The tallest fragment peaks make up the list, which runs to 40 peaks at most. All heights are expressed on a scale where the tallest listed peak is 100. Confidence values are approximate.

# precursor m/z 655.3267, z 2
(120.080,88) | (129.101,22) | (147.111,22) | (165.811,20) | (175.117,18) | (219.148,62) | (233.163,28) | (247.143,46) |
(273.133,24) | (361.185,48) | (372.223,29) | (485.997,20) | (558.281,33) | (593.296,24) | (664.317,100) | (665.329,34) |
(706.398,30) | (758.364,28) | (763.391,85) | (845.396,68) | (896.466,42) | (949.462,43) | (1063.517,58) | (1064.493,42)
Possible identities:
1) VFNWVATMWR 0.99
Modifications: none | Chemical formula: C63H88N16O13S | Calculated monoisotopic mass: 1308.6437 Da | Share of listed intensity explained: 56% | Bonds covered: 7 of 9 | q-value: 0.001 | Observed mass: 1308.639 Da | Order not fixed by the main ion series: V1-F2, T7-M8
Fragment ions: 120.080 imm F, 175.117 y1, 219.148 a2, 247.143 b2, 361.185 b3, 593.296 y4, 664.317 y5, 763.391 y6, 949.462 b8, 1063.517 y8

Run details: Protease used: trypsin. Instrument and fragmentation method: Orbitrap Exploris 480, HCD.